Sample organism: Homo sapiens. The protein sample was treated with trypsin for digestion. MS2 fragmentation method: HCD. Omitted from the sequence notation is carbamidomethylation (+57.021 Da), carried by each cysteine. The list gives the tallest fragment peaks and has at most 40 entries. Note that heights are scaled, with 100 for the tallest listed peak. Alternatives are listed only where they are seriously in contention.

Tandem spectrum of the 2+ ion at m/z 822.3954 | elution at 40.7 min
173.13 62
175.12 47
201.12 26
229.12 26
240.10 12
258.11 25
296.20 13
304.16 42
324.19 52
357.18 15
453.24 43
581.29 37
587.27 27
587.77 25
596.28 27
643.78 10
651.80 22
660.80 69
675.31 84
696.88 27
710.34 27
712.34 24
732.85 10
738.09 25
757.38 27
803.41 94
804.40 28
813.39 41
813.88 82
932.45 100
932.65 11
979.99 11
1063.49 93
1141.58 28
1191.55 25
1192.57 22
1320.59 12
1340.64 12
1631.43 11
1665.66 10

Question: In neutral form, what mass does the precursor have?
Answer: 1642.776 Da, from (m/z − 1.00728) × 2.

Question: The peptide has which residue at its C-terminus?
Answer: Arginine, R.

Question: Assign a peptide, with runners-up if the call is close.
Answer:
* (-17.03)-QIVEQMEKNQEER (confident)

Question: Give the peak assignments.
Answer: 175.12 -> y1, 201.12 -> internal VE-CO, 229.12 -> internal VE, 240.10 -> internal EQ-H2O, 258.11 -> internal EQ, 296.20 -> a3, 304.16 -> y2, 324.19 -> b3, 453.24 -> b4, 581.29 -> b5, 587.27 -> y9-H2O^2, 587.77 -> y9-NH3^2, 596.28 -> y9^2, 651.80 -> y10-H2O^2, 660.80 -> y10^2, 675.31 -> y5, 710.34 -> y11^2, 712.34 -> b6, 803.41 -> y6, 813.39 -> p-H2O^2, 813.88 -> p-NH3^2, 932.45 -> y7, 1063.49 -> y8, 1191.55 -> y9, 1320.59 -> y10, 1340.64 -> b11